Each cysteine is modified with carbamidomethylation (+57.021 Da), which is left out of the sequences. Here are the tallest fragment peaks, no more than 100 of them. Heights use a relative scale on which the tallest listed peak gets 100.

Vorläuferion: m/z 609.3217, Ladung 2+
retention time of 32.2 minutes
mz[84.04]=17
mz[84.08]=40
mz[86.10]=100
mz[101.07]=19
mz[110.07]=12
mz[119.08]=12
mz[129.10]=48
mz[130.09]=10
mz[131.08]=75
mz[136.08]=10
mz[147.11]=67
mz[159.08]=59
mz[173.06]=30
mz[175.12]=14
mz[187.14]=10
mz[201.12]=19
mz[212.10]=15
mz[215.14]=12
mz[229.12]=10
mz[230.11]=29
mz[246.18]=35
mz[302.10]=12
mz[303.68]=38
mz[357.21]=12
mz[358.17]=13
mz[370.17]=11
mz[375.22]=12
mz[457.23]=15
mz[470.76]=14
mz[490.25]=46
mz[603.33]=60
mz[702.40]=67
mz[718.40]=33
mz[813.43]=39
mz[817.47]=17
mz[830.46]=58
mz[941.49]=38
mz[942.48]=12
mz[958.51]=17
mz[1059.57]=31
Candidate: SATQQVLDEVK
Confidence: 99%
PTMs: none; Formula: C51H88N14O20; Mass error: -0.9 ppm; Intensity explained: 80%; Bond coverage: 9 of 10; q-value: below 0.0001; Measured neutral mass: 1216.629 Da; Stretches of unproven order: S1-A2
Peak annotations:
  84.04 Imm-E-H2O
  84.08 Imm-K-NH3
  86.10 Imm-L/I
  101.07 Imm-Q
  129.10 y1-H2O
  130.09 y1-NH3
  131.08 a2
  147.11 y1
  159.08 b2
  201.12 internal LD-CO
  212.10 internal TQ-H2O
  229.12 internal LD
  230.11 internal TQ
  246.18 y2
  357.21 y3-H2O
  370.17 b4-H2O
  375.22 y3
  470.76 y8-H2O 2+
  490.25 y4
  603.33 y5
  702.40 y6
  813.43 y7-NH3
  830.46 y7
  941.49 y8-NH3
  958.51 y8
  1059.57 y9

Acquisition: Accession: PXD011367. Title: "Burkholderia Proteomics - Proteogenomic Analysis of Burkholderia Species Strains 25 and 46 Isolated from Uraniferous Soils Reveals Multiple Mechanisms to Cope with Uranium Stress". Source species: Burkholderia sp. H5.7(2011). Recorded for this sample: strain: SRS-46; genome: SAMN08567954; material: cells; treatment: untreated (no uranium); dose: 0 µM uranium; time: 1 day; medium: 4 M medium with 0.04% yeast extract. Digestion: trypsin. Source instrument: Q Exactive.